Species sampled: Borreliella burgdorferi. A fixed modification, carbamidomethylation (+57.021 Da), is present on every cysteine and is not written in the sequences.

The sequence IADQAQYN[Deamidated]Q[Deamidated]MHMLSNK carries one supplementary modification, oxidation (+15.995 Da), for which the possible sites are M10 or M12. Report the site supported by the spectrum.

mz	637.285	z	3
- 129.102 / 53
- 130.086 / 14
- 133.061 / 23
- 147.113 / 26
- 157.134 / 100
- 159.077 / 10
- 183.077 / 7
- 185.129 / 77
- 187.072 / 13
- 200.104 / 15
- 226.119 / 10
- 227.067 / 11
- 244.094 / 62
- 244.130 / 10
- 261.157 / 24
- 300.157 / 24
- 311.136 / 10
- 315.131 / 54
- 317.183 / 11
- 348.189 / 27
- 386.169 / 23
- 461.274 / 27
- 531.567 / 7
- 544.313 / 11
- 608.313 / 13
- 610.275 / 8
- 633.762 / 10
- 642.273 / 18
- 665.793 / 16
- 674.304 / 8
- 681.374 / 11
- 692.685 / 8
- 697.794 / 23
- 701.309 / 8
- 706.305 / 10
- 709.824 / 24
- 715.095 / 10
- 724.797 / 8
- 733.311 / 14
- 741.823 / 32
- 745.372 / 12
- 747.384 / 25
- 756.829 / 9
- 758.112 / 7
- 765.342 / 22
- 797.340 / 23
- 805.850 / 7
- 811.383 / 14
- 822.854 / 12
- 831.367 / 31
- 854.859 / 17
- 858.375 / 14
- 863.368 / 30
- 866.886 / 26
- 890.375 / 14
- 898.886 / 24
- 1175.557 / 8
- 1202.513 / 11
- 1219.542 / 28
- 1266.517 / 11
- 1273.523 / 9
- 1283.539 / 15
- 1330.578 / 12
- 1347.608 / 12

The assignment to M12 agrees with y5 at 608.313 and y6 at 745.372, while the assignment to M10 does not. The modification is on M12: IADQAQYN[Deamidated]Q[Deamidated]MHM[Oxidation]LSNK.

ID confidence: confident
Peak assignments: {"129.10": "y1-18", "130.09": "y1-17", "147.11": "y1", "157.13": "a2", "159.08": "int AD-28", "185.13": "b2", "187.07": "int AD", "200.10": "int QA", "244.09": "int DQ", "244.13": "y2-17", "261.16": "y2", "300.16": "b3", "315.13": "int ADQ", "348.19": "y3", "386.17": "int ADQA", "461.27": "y4", "544.31": "y5-64", "608.31": "y5", "610.28": "y10-64^2+", "633.76": "y10-17^2+", "642.27": "y10^2+", "674.30": "y11-64^2+", "681.37": "y6-64", "697.79": "y11-17^2+", "706.31": "y11^2+", "709.82": "y12-64^2+", "733.31": "y12-17^2+", "741.82": "y12^2+", "745.37": "y6", "797.34": "y13-17^2+", "805.85": "y13^2+", "831.37": "y14-64^2+", "854.86": "y14-17^2+", "863.37": "y14^2+", "866.89": "y15-64^2+", "890.38": "y15-17^2+", "898.89": "y15^2+", "1219.54": "y10-64", "1266.52": "y10-17", "1283.54": "y10", "1347.61": "y11-64"}